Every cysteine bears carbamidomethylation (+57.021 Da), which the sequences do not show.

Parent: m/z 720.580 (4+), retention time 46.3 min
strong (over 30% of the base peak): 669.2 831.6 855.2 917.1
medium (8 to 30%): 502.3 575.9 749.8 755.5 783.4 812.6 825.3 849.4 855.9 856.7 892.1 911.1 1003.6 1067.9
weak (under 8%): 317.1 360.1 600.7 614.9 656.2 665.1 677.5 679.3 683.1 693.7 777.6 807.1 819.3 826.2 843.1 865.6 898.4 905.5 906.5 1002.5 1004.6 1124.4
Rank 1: MGQAGSTISNSHAQPFDFPDDSQN[Deamidated]AKK
ID confidence: likely
Competing matches: MGQAGSTISNSHAQPFDFPDDSQ[Deamidated]NAKK - long shot
The site of the modification is ambiguous.
Protein's organism: Mus musculus
Labelled peaks, taking the likeliest candidate: {"1003.6": "y9", "502.3": "y9 2+", "575.9": "y10 2+", "755.5": "y13 2+", "819.3": "y14 2+", "683.1": "y18 3+", "1067.9": "y19 2+", "749.8": "y20 3+", "783.4": "y21 3+", "812.6": "y22 3+", "831.6": "y23 3+", "917.1": "y26 3+", "317.1": "b3", "865.6": "b17 2+", "855.2": "y15 2+ or y24 3+", "1004.6": "y9 13C"}

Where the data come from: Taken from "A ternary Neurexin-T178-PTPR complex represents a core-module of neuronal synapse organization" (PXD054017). Organisms in this study: Mus musculus and Rattus norvegicus. Sample details: material: brain membrane fraction; treatment: affinity purification with anti-XKR6; method: Orbitrap Elite, CID top10. The proteins had been digested by trypsin. The fragment scans are low resolution (about ±0.5 m/z).